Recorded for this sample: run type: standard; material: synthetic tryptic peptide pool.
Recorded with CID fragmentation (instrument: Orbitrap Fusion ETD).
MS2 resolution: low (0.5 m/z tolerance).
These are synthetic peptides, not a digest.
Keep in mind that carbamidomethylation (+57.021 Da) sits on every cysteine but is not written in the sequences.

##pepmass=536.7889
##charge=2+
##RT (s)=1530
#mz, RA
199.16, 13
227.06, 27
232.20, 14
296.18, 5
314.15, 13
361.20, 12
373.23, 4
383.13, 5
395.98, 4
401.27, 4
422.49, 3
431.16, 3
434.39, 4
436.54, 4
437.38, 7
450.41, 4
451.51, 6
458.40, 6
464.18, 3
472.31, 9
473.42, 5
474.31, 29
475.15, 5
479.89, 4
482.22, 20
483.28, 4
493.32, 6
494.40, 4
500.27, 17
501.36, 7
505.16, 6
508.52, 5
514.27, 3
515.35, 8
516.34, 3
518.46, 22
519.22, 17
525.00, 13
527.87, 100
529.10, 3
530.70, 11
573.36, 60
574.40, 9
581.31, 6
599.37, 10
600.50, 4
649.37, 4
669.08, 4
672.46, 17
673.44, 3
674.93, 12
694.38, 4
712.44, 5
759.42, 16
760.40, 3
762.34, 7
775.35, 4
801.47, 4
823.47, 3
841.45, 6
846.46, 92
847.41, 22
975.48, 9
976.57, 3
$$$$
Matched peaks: 199.16 [a(2)], 227.06 [b(2)], 232.20 [y(2)], 296.18 [b(3)-H2O], 314.15 [b(3)], 361.20 [y(3)], 373.23 [a(4)], 383.13 [b(4)-H2O], 401.27 [b(4)], 472.31 [a(5)], 474.31 [y(4)], 475.15 [y(4) M+1], 482.22 [b(5)-H2O], 483.28 [b(5)-H2O M+1], 500.27 [b(5)], 501.36 [b(5) M+1], 527.87 [parent-H2O^2], 573.36 [y(5)], 574.40 [y(5) M+1], 581.31 [b(6)-H2O], 599.37 [b(6)], 600.50 [b(6) M+1], 672.46 [y(6)], 673.44 [y(6) M+1], 694.38 [b(7)-H2O], 712.44 [b(7)], 759.42 [y(7)], 760.40 [y(7) M+1], 823.47 [b(8)-H2O], 841.45 [b(8)], 846.46 [y(8)], 847.41 [y(8) M+1], 975.48 [y(9)], 976.57 [y(9) M+1]
Call: PESSVVLEGR (very strong)
Error: +6.7 ppm
Bond coverage: 8 of 9
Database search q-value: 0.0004
Measured neutral mass: 1071.563 Da